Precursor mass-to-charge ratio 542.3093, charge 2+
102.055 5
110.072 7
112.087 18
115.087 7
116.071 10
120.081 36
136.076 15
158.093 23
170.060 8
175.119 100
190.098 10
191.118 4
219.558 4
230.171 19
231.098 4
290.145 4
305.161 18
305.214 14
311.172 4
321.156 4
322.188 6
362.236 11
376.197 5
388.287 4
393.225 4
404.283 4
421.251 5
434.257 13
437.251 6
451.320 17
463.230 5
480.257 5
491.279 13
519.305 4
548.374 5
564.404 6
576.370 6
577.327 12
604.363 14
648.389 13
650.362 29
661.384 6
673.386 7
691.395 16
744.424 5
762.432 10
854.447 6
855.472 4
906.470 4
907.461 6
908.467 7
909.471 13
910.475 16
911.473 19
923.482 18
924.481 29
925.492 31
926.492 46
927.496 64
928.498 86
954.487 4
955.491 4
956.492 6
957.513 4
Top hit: (tmtpro)-EGISAFR (99%)
Modified residues: a TMTpro tag on the N-terminus; Molecular formula: C42[13C]7H79N11[15N]2O14; Calculated monoisotopic mass: 1082.6045 Da; Precursor error: -0.4 ppm; Share of listed intensity explained: 39%; Backbone bonds with an ion: 6 of 6; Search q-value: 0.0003; Precursor neutral mass: 1082.604 Da
Peak assignments:
102.055 5 imm(E)
110.072 7 unknown
112.087 18 imm(R-NH3)
115.087 7 unknown
116.071 10 unknown
120.081 36 imm(F)
136.076 15 unknown
158.093 23 y1-NH3
170.060 8 unknown
175.119 100 y1
190.098 10 unknown
191.118 4 unknown
219.558 4 unknown
230.171 19 unknown
231.098 4 unknown
290.145 4 unknown
305.161 18 y2-NH3
305.214 14 intact tag
311.172 4 unknown
321.156 4 unknown
322.188 6 y2
362.236 11 unknown
376.197 5 y3-NH3
388.287 4 unknown
393.225 4 y3
404.283 4 unknown
421.251 5 unknown
434.257 13 b1
437.251 6 unknown
451.320 17 unknown
463.230 5 y4-NH3
480.257 5 y4
491.279 13 b2
519.305 4 unknown
548.374 5 unknown
564.404 6 unknown
576.370 6 a3
577.327 12 unknown
604.363 14 b3
648.389 13 unknown
650.362 29 y6
661.384 6 unknown
673.386 7 b4-H2O
691.395 16 b4
744.424 5 b5-H2O
762.432 10 b5
854.447 6 unknown
855.472 4 unknown
906.470 4 unknown
907.461 6 unknown
908.467 7 unknown
909.471 13 unknown
910.475 16 unknown
911.473 19 unknown
923.482 18 unknown
924.481 29 unknown
925.492 31 unknown
926.492 46 unknown
927.496 64 unknown
928.498 86 unknown
954.487 4 unknown
955.491 4 unknown
956.492 6 unknown
957.513 4 unknown

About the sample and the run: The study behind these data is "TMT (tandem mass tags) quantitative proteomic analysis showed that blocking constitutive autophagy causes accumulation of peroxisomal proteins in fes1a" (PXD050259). Derived from Arabidopsis thaliana. Sample conditions: material: seedlings; medium: MS solid medium. Enzyme: trypsin. The instrument in this experiment was Q Exactive HF; ions were fragmented by HCD.